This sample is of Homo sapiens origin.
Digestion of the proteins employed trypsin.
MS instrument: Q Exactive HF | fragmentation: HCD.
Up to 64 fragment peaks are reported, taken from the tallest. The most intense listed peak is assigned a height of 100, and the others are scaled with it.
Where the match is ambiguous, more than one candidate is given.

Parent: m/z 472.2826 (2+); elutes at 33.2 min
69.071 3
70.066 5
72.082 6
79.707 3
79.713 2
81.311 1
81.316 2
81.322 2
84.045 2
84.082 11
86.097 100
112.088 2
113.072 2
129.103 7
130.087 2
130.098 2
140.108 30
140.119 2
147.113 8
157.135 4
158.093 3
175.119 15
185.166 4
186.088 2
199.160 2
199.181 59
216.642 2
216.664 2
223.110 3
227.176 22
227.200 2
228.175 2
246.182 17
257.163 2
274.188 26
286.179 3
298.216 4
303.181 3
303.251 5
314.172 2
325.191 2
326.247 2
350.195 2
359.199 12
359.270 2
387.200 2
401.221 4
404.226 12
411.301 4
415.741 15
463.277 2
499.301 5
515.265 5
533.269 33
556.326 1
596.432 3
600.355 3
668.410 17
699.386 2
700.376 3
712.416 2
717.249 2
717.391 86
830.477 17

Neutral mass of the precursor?
From (m/z − 1.00728) × 2 we get 942.551 Da.

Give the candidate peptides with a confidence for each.
IIK[Propionyl]ETQR
Probability: 90%

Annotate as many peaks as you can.
ion	m/z
immonium E-H2O	84.045
immonium L/I	86.097
immonium R-NH3	112.088
y1-NH3	158.093
y1	175.119
a2	199.181
b2	227.176
internal-K[Propionyl]E-CO	286.179
internal-IK[Propionyl]	298.216
y2	303.181
internal-K[Propionyl]E	314.172
y5-H2O++	350.195
y5++	359.199
y3-NH3	387.200
y3	404.226
b3	411.301
y6++	415.741
prec-H2O++	463.277
y4	533.269
y5-H2O	699.386
y5	717.391
y6	830.477

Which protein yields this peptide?
Ubiquitin-conjugating enzyme E2 N (UBE2N, P61088), residues 8 to 14; it is shared, with other genes numbering 1.

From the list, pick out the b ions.
b2 and b3.

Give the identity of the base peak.
m/z 86.097 is labelled immonium L/I, which refers to the immonium ion of leucine or isoleucine.

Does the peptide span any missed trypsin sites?
There are none.